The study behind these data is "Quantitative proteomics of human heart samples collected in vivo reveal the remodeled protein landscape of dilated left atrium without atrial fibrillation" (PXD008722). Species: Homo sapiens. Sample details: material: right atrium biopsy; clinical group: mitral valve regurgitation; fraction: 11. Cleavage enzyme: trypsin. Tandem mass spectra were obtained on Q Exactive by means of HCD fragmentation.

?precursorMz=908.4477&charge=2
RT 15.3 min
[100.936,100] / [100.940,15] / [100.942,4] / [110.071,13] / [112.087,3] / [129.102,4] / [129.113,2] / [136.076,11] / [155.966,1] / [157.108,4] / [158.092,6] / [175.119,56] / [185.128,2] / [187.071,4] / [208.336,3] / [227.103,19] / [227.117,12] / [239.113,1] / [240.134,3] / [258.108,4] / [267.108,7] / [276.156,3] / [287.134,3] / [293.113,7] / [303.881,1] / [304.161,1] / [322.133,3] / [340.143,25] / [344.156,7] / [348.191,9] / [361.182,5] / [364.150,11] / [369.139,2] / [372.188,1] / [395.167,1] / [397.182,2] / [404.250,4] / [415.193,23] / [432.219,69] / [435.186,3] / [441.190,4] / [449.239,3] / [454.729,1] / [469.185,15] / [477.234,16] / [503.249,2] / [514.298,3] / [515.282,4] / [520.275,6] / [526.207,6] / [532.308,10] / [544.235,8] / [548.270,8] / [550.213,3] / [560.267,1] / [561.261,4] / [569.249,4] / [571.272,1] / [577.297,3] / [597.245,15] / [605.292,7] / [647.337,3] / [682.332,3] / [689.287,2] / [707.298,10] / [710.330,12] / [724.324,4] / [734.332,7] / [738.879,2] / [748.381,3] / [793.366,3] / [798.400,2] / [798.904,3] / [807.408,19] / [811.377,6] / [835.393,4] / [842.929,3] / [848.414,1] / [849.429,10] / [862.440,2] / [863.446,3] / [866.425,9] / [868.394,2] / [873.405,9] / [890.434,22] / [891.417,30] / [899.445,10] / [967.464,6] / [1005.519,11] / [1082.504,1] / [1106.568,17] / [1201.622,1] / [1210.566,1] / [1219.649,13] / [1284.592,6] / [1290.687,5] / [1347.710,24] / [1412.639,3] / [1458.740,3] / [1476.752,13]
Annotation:
ion	m/z
y2	276.156
y3	404.250
y4	532.308
y5	647.337
y6	748.381
y7	849.429
y9	1005.519
y10	1106.568
y11	1219.649
y12	1290.687
y13	1347.710
y14	1476.752
y14^2	738.879
y15^2	807.408
y16^2	842.929
b3	340.143
b4	469.185
b5	526.207
b6	597.245
b7	710.330
b8	811.377
b9	868.394
b10	967.464
b13	1284.592
b14	1412.639
b16^2	835.393
y1-H2O	129.102
y4-H2O	514.298
y4-NH3	515.282
y14-H2O	1458.740
y15-H2O^2	798.400
b3-H2O	322.133
b8-H2O	793.366
b8-H2O^2	397.182
a4	441.190
a6	569.249
a7	682.332
prec-H2O^2	899.445
internal-EGA	258.108
internal-DQK	372.188
internal-AHEG	395.167
immonium H	110.071
Match: MAHEGALTGVTTDQKEK
Confidence in the match: 99%
Elemental formula: C75H126N22O28S | Calculated mass: 1814.8833 Da | Precursor error: -1.3 ppm | Order not shown by the fragments: none